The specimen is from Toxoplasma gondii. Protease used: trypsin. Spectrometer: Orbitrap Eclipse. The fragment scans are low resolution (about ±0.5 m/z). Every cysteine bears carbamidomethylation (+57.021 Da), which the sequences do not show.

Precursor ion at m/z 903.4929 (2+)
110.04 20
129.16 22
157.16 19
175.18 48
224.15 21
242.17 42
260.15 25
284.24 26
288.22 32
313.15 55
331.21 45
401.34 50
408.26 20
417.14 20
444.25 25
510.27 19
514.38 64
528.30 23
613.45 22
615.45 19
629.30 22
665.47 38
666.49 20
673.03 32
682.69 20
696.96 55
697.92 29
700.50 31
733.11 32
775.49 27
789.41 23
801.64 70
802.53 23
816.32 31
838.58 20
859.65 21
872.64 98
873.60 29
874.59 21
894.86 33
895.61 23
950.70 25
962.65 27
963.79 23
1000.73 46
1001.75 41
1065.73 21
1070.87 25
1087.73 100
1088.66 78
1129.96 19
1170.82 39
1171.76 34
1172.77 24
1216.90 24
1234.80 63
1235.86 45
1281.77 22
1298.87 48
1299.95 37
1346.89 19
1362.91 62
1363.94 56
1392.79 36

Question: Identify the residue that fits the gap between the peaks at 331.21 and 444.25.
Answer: The match is leucine or isoleucine (L/I): gap 113.04, residue mass 113.08.

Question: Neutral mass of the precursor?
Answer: 1804.971 Da, found by subtracting 1.00728 from the m/z and multiplying the difference by 2.

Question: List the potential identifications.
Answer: ASTALQM(+15.99)SQATSVLLLR
Reliability: very high
Other contenders: none close

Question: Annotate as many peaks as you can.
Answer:
175.18 y1+
288.22 y2+
401.34 y3+
514.38 y4+
613.45 y5+
700.50 y6+
801.64 y7+
872.64 y8+
1000.73 y9+
1087.73 y10+
1234.80 y11+
1362.91 y12+
260.15 b3+
331.21 b4+
444.25 b5+
157.16 y1-H2O+
242.17 b3-H2O+
313.15 b4-H2O+
789.41 b8-NH3+
894.86 prec-H2O++
802.53 y7+ 13C
873.60 y8+ 13C
1088.66 y10+ 13C
1235.86 y11+ 13C
1363.94 y12+ 13C

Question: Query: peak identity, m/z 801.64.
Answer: It is y7+ at m/z 801.64: the last 7 residues (TSVLLLR), charge 1+.

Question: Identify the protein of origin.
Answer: Uncharacterized protein (TGME49_272155, S8GJ81), residues 3488 to 3504.

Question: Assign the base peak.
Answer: The signal at m/z 1087.73 corresponds to y10+, namely the last 10 residues (SQATSVLLLR), charge 1+.